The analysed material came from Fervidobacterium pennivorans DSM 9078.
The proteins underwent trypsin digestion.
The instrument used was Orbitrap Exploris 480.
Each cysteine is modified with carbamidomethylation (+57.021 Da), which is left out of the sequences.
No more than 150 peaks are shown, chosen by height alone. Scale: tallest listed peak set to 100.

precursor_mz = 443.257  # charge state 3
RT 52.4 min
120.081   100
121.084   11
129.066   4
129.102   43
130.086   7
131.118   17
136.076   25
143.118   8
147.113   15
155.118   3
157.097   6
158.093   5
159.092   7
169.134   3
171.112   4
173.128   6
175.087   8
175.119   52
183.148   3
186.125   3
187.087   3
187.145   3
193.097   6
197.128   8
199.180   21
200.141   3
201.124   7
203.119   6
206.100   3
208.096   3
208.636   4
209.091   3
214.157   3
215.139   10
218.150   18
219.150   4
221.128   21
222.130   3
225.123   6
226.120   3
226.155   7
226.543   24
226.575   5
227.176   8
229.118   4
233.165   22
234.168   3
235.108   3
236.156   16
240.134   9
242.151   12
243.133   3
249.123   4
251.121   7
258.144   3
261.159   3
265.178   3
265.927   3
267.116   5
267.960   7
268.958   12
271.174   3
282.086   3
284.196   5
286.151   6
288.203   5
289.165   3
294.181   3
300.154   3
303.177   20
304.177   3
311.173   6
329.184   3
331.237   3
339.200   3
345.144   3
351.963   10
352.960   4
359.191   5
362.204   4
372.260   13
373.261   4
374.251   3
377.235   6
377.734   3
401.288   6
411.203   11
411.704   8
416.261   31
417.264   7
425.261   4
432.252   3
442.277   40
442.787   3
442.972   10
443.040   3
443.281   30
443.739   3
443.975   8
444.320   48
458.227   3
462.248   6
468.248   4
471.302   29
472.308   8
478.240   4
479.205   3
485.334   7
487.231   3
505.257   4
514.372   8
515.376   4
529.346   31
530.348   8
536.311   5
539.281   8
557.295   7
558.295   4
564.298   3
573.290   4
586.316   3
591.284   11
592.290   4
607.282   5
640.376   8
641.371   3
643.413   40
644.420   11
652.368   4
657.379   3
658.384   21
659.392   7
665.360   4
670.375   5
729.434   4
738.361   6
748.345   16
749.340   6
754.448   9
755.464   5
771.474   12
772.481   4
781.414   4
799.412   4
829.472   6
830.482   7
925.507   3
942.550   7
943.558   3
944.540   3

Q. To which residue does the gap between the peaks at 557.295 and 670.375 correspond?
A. The spacing comes out at 113.080. That corresponds to leucine or isoleucine (L/I), residue mass 113.084.

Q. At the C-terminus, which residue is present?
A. Arginine (R).

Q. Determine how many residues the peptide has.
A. 11 amino acid residues.

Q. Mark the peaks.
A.
175.119: y1
303.177: y2
416.261: y3
208.636: y3²⁺
529.346: y4
265.178: y4²⁺
658.384: y5
771.474: y6
258.144: b2
557.295: b5
670.375: b6
799.412: b7
158.093: y1-NH3
286.151: y2-NH3
640.376: y5-H2O
641.371: y5-NH3
754.448: y6-NH3
377.235: y6-H2O²⁺
240.134: b2-H2O
339.200: b3-H2O
468.248: b4-H2O
539.281: b5-H2O
652.368: b6-H2O
781.414: b7-H2O
300.154: internal VEA
377.734: y6-H2O²⁺ isotope
417.264: y3 isotope
530.348: y4 isotope
558.295: b5 isotope
659.392: y5 isotope
772.481: y6 isotope

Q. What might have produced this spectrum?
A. EKVEALEIIQR
Conf.: high

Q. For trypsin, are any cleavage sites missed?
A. 1, C-terminal to K2.